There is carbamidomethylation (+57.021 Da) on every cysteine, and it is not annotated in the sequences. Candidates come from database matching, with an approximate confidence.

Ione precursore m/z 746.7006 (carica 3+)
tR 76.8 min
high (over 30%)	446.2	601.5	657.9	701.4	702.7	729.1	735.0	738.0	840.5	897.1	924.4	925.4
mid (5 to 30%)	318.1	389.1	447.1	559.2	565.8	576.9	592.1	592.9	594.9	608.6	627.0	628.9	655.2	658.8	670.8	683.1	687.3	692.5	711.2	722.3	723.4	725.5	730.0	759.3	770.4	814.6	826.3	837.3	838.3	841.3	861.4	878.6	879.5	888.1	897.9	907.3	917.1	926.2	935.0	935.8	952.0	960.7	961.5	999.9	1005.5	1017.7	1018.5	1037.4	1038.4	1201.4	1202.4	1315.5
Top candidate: VIGTATSEN[+0.9840]GAQAISDYLGANGK 85% or VIGTATSENGAQ[+0.9840]AISDYLGANGK 5%
Modified residues: deamidation on N9
Calculated mass: 2237.0812 Da
Precursor mass error: -0.5 ppm
Cleavages seen: 11 of 22
Observed mass: 2237.080 Da
Residues whose order the peaks leave open: V1-E8, G10-Q12, N21-K23
Fragment annotation, taking the likeliest candidate:
318.1: y3
389.1: y4
446.2: y5
447.1: y5+i
559.2: y6
565.8: b12(2+)
601.5: b13(2+)
657.9: b14(2+)
683.1: y14(2+)
692.5: b15-H2O(2+)
701.4: b15(2+)
722.3: y7
759.3: b8
837.3: y8
838.3: y8+i
840.5: b17(2+)
897.1: b18(2+)
907.3: y9-NH3
924.4: y9
925.4: b19(2+)
952.0: b20-H2O(2+)
1037.4: y10
1038.4: y10+i
1201.4: b13
1202.4: b13+i

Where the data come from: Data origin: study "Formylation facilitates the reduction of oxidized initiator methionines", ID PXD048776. Derived from Escherichia coli. Recorded for this sample: method: C18 nanoLC, Orbitrap Fusion Lumos, positive mode, DDA CID. Proteins were subjected to digestion with trypsin. Fragmentation technique: CID. Fragment m/z values are accurate only to about 0.5.